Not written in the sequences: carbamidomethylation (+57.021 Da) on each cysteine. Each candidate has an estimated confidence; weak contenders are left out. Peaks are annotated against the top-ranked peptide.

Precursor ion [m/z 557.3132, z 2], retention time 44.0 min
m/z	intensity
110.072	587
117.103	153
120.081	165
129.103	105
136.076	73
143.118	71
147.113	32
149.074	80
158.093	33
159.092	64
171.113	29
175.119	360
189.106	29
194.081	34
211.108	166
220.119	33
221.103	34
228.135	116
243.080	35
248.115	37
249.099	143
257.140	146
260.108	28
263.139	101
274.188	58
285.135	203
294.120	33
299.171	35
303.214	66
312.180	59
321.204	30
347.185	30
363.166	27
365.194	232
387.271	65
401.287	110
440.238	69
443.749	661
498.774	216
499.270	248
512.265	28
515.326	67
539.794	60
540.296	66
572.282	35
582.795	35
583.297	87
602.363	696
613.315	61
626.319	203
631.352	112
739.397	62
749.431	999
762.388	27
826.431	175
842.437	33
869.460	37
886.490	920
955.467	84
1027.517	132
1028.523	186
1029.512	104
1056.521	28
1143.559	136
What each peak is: imm H at 110.072; imm F at 120.081; y1-NH3 at 158.093; y1 at 175.119; b2-NH3 at 211.108; b2 at 228.135; int. HF-CO at 257.140; y2 at 274.188; int. HF at 285.135; b3-H2O at 347.185; int. FSQ at 363.166; b3 at 365.194; y3 at 387.271; y7^2 at 443.749; y8-H2O^2 at 498.774; y8-NH3^2 at 499.270; b4 at 512.265; y4 at 515.326; y5 at 602.363; y6 at 749.431; y7-NH3 at 869.460; y7 at 886.490
Possible peptides: {"VQHFSQIVR": 0.99}
Modified residues: none
Mass error: +2.5 ppm
Share of listed intensity explained: 66%
Species: Homo sapiens

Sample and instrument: The material is from Homo sapiens. Fragmented by HCD.